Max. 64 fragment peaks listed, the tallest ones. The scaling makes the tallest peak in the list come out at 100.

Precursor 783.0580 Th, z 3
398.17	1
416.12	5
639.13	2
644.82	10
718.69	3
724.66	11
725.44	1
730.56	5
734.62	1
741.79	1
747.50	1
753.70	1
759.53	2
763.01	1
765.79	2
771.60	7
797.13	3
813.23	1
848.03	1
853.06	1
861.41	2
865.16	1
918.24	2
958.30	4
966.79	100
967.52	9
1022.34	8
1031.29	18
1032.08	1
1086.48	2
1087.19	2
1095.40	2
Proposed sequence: ASQEPNQNSDLYIQNEKQIK
How sure: 0.90
Other possibilities: nothing close
Theoretical neutral mass: 2346.1452 Da | Share of listed intensity explained: 71% | Organism: Mesomycoplasma hyopneumoniae | Measured neutral mass: 2346.152 Da | Stretches of unproven order: A1-Q3, N6-Q7, N8-Q14, N15-K20
Annotation: y16²⁺ 966.79, y17²⁺ 1031.29, y18-H2O³⁺ 724.66, y16³⁺ 644.82, b4 416.12, y13²⁺ 797.13, y6 759.53, y15²⁺ 918.24

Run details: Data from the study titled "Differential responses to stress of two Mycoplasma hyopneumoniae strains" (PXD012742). Species listed for the study: Mesomycoplasma hyopneumoniae J and Mesomycoplasma hyopneumoniae 7448. Experimental condition: strain: 7448; treatment: control (no stress). Digestion protease: trypsin. Instrument: LTQ Orbitrap Elite (fragmentation by CID). Low-resolution MS/MS; allow 0.5 m/z on fragment masses.